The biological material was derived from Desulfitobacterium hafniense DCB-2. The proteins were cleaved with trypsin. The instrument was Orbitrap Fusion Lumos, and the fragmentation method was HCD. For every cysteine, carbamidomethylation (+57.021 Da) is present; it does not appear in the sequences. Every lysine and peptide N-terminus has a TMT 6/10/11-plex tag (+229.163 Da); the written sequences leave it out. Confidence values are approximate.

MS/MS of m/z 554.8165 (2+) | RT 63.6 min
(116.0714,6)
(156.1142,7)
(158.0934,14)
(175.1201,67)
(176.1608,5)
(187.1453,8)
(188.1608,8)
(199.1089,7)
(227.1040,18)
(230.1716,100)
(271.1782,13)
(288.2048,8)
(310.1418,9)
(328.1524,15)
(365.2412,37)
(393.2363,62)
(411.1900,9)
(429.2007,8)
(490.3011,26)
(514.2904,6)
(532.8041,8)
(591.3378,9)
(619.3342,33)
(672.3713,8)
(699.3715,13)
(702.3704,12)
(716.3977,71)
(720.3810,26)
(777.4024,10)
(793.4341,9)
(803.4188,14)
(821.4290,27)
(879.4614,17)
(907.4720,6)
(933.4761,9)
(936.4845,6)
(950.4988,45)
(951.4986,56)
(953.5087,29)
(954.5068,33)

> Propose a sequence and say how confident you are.
YPETTLR
How sure: near certain, 99%
Alternative assignments: none found

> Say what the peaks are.
y1-NH3 = 158.0934, y1 = 175.1201, int PE-CO = 199.1089, int PE = 227.1040, tag ion = 230.1716, y2-NH3 = 271.1782, y2 = 288.2048, int PET-H2O = 310.1418, int PET = 328.1524, a1 = 365.2412, b1 = 393.2363, int PETT = 429.2007, y4 = 490.3011, a3 = 591.3378, b3 = 619.3342, y6-NH3 = 699.3715, b4-H2O = 702.3704, y6 = 716.3977, b4 = 720.3810, a5 = 793.4341, b5-H2O = 803.4188, b5 = 821.4290